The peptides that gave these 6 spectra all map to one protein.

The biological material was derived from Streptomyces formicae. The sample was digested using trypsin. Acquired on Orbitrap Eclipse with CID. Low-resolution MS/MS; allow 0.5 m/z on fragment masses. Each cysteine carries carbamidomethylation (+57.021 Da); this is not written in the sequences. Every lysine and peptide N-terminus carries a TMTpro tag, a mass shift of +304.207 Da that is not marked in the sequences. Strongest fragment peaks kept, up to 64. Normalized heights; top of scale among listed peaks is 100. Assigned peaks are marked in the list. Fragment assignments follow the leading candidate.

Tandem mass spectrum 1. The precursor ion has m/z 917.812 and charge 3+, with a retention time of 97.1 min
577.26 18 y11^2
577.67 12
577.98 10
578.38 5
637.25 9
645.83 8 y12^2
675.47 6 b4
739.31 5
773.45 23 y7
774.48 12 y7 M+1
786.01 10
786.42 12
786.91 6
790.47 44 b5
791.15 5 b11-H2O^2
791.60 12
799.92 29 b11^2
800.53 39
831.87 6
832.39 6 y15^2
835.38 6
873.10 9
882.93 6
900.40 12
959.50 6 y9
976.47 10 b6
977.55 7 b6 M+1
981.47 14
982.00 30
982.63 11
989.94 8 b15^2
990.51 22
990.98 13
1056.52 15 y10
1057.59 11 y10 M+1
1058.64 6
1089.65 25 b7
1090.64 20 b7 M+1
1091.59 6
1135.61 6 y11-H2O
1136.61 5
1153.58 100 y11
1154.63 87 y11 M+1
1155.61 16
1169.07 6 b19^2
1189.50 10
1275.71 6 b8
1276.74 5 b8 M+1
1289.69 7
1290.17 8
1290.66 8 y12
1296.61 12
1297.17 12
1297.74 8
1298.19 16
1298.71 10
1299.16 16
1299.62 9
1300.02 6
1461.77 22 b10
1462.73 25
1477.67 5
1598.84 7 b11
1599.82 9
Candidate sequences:
- ASLVDWIWGEHPPADATNALQR (99%)

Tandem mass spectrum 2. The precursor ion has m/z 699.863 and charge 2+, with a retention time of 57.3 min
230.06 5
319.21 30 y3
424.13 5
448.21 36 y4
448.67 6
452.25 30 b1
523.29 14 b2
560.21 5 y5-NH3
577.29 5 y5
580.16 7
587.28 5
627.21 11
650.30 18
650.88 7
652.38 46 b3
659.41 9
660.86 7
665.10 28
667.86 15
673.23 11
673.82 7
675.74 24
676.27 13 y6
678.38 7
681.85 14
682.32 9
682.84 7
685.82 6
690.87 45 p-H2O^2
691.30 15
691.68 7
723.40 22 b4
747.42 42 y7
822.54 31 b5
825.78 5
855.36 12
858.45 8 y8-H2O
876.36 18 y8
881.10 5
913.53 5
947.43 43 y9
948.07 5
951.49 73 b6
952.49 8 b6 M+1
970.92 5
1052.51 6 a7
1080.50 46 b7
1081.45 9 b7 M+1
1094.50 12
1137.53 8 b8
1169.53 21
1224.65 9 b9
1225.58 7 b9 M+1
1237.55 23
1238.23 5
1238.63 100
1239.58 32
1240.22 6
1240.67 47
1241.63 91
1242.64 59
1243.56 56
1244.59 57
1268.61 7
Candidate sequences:
- FAEAVEEGSR (99%)

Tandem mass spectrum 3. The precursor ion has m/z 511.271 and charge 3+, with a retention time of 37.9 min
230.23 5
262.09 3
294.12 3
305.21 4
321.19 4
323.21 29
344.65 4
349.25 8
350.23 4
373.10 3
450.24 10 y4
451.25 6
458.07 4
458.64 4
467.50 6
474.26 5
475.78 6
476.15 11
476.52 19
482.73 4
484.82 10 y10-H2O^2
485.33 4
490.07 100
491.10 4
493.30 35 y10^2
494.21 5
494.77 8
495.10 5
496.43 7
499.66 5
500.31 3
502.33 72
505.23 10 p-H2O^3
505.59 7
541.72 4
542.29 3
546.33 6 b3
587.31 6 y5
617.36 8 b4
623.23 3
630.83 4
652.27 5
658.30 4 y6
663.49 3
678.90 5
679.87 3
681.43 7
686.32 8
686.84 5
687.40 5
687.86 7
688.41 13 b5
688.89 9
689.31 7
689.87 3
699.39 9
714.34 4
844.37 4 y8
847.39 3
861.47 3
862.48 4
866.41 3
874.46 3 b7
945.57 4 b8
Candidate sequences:
- GALAAGEAHGAM[+15.9949]R (99%)

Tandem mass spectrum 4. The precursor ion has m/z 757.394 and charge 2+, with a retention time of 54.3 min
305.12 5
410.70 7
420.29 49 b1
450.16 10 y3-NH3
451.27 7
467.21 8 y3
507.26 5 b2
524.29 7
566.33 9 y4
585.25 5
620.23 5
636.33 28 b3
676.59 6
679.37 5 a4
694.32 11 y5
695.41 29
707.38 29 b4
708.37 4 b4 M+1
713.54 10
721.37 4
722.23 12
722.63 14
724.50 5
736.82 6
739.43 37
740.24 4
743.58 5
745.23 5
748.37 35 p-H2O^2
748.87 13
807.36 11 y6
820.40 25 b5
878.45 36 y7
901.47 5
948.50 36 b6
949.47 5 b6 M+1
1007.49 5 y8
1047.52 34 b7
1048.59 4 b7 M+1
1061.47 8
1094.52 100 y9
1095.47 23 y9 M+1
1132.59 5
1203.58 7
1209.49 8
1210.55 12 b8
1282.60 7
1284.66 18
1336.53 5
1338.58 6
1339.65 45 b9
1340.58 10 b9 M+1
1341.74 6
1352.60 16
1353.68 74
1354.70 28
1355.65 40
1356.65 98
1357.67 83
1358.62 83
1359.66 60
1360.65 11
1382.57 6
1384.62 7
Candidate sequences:
- DSEALQVYER (99%)

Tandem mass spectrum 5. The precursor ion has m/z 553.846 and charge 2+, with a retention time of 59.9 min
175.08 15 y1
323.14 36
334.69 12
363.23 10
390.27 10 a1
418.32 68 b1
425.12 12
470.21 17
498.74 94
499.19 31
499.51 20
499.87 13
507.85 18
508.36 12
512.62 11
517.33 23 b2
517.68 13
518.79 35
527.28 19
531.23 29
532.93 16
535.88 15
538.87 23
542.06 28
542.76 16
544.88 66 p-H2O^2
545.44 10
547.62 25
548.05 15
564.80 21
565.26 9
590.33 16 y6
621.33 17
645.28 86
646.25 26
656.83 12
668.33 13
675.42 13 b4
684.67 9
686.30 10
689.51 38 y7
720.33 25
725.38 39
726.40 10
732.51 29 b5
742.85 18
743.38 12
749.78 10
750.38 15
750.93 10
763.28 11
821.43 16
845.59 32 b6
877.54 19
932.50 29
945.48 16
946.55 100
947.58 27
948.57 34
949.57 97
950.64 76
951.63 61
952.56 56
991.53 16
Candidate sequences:
- LVSAGLSR (99%)

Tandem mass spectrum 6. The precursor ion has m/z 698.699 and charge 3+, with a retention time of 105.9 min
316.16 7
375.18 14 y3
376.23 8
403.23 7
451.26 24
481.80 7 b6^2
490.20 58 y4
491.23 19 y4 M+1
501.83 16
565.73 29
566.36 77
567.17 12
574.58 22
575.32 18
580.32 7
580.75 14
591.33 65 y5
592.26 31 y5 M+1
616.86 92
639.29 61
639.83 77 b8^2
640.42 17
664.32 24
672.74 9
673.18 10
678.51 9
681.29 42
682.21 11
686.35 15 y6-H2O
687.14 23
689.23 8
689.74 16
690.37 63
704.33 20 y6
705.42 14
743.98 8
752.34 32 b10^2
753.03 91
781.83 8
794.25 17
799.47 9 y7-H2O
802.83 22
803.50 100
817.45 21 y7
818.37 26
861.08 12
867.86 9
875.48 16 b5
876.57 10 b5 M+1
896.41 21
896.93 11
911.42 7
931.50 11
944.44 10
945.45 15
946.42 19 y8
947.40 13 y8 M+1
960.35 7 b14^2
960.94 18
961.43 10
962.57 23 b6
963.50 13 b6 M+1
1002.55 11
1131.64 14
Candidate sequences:
- AVVDWSWELLTDAER (99%)

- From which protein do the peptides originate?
  Signal transduction response regulator / Disease resistance domain-containing protein (KY5_3759, A0A291QBB7).

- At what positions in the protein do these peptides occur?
  ASLVDWIWGEHPPADATNALQR (40-61), LVSAGLSR (99-106), DSEALQVYER (202-211), AVVDWSWELLTDAER (509-523), GALAAGEAHGAMR (645-657), FAEAVEEGSR (1027-1036).

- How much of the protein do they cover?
  Covered residues: 78/1049 (7%).